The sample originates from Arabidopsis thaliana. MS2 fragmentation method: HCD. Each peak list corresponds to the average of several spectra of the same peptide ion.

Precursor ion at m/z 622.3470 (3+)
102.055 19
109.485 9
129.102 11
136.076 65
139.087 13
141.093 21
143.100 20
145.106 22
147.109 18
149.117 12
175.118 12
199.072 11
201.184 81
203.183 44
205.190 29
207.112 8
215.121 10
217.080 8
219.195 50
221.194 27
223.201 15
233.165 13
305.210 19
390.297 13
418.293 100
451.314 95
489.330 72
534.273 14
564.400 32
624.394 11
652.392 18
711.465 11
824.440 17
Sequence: (itraq8)-LAYGDNSEFIK(itraq8)
Posterior probability: 99%
Modifications: an iTRAQ 8-plex tag on the N-terminus and an iTRAQ 8-plex tag on K11 | Calculated monoisotopic mass: 1864.0192 Da | Intensity explained: 53% | Backbone bonds with an ion: 7 of 10 | Protein: Aspartate aminotransferase, mitochondrial (ASP1, P46643) | Organism: Arabidopsis thaliana | Residues the ladder does not order: G4-D5, N6-E8
Ion assignments:
102.055  immonium E
136.076  immonium Y
199.072  int SE-H2O
217.080  int SE
305.210  intact tag
390.297  a1
418.293  b1
451.314  y1
489.330  b2
564.400  y2
624.394  a3
652.392  b3
711.465  y3
824.440  b5